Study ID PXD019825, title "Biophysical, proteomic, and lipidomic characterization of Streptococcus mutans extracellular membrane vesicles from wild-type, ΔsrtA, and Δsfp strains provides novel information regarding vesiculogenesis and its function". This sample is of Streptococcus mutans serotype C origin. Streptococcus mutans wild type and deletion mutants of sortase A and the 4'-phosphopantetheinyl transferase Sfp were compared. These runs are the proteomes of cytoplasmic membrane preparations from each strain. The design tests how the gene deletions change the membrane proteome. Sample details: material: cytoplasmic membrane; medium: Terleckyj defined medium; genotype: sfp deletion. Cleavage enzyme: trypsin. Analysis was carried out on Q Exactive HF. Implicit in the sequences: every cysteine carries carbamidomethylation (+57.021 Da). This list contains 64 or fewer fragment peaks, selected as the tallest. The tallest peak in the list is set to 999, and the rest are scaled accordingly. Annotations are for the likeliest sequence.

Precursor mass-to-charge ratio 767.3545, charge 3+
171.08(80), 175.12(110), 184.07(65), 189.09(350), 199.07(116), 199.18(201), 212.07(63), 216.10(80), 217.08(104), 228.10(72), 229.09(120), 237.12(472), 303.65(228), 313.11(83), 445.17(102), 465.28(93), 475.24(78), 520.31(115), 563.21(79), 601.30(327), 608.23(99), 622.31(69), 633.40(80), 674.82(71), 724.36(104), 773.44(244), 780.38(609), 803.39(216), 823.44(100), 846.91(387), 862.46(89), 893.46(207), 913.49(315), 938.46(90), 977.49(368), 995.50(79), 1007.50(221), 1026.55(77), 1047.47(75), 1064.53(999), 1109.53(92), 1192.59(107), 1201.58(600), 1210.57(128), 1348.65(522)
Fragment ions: {"175.12": "y1", "475.24": "y3", "622.31": "y4", "780.38": "y6", "893.46": "y7", "1007.50": "y8", "1064.53": "y9", "1201.58": "y10", "601.30": "y10^2", "1348.65": "y11", "674.82": "y11^2", "724.36": "y12^2", "803.39": "y14^2", "846.91": "y15^2", "217.08": "b2", "445.17": "b4", "608.23": "b5", "199.07": "b2-H2O", "313.11": "b3-H2O", "189.09": "a2", "216.10": "internal TN", "229.09": "internal NN"}
Candidates, best first:
1. DTNNYSSAVFHGNIGTFWNR [99%]
Theoretical neutral mass: 2299.0406 Da | Precursor error: +0.4 ppm | Explained intensity: 63% | Bond coverage: 14 of 19 | Protein: LTA synthase family protein (IGS65_004215, A0AAX1K4M8) | Organism: Streptococcus mutans | Residues whose order the peaks leave open: D1-T2, S7-A8, G15-T16, W18-N19